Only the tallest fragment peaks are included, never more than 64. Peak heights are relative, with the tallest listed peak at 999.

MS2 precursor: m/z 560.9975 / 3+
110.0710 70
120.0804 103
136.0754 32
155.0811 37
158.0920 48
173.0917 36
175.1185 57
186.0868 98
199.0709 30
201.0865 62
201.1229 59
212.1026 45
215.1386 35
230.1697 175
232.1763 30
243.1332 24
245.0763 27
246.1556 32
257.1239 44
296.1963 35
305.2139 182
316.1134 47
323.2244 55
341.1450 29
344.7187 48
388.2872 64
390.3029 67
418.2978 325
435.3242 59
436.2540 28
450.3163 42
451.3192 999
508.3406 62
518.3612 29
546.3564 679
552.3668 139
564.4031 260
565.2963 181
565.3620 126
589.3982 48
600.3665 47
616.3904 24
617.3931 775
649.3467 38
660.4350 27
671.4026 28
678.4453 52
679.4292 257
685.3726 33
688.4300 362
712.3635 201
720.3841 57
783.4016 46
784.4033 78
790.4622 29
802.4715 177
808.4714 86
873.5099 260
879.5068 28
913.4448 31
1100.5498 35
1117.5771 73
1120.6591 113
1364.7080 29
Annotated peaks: int. AN-CO = 158.0920, int. AE-CO = 173.0917, int. AN = 186.0868, int. AE = 201.0865, int. ED = 245.0763, int. AAN = 257.1239, intact tag = 305.2139, int. AED = 316.1134, a1 = 390.3029, b1 = 418.2978, y1 = 451.3192, a2 = 518.3612, b2 = 546.3564, y2 = 564.4031, a3 = 589.3982, b3-NH3 = 600.3665, b3 = 617.3931, a4 = 660.4350, b4-NH3 = 671.4026, y3 = 679.4292, b4 = 688.4300, y4-H2O = 790.4622, b5 = 802.4715, y4 = 808.4714, b6 = 873.5099, y5 = 879.5068, b8-NH3 = 1100.5498, b8 = 1117.5771
Matches:
- (+304.21)-LQAANAEDIK(+304.21) | 99%
Molecular formula: C61[13C]14H127N15[15N]4O23 | Theoretical neutral mass: 1679.9703 Da | Explained intensity: 69% | Cleavages seen: 9 of 9 | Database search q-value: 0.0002 | Species: Mus musculus | Order taken from the database: none

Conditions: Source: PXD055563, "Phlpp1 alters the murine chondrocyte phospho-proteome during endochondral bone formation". The sample analysed here came from Mus musculus. Digestion enzyme: trypsin. Spectrometer: Orbitrap Fusion Lumos.